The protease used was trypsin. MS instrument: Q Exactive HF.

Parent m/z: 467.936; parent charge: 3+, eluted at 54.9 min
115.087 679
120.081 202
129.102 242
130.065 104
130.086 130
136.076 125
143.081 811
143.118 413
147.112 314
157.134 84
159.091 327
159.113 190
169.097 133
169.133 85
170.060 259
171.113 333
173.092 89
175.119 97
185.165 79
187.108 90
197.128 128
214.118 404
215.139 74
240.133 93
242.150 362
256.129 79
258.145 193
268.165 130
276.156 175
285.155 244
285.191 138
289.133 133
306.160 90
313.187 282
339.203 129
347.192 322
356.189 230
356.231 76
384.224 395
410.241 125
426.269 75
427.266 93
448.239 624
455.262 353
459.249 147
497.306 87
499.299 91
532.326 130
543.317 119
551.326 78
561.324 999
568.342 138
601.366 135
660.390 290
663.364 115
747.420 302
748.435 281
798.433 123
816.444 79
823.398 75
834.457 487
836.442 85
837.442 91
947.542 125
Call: AAAVAALSSVLTAEK
Match confidence: very strong
Alternative assignments: none close
Modifications: none
Chemical formula: C61H108N16O21
Monoisotopic mass: 1400.7875 Da
Intensity explained: 70%
Bond coverage: 13 of 14
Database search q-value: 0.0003
Neutral mass: 1400.786 Da
Identified fragments: 147.112 is y1; 276.156 is y2; 347.192 is y3; 448.239 is y4; 561.324 is y5; 660.390 is y6; 747.420 is y7; 834.457 is y8; 947.542 is y9; 143.081 is b2; 214.118 is b3; 313.187 is b4; 384.224 is b5; 455.262 is b6; 568.342 is b7; 129.102 is y1-H2O; 130.086 is y1-NH3; 258.145 is y2-H2O; 543.317 is y5-H2O; 816.444 is y8-H2O; 115.087 is a2; 285.191 is a4; 356.231 is a5; 427.266 is a6; 143.118 is int. AV-CO; 159.113 is int. SV-CO; 169.097 is int. SV-H2O; 171.113 is int. AV; 173.092 is int. TA; 187.108 is int. SV; 197.128 is int. LT-H2O; 215.139 is int. LT; 242.150 is int. AAV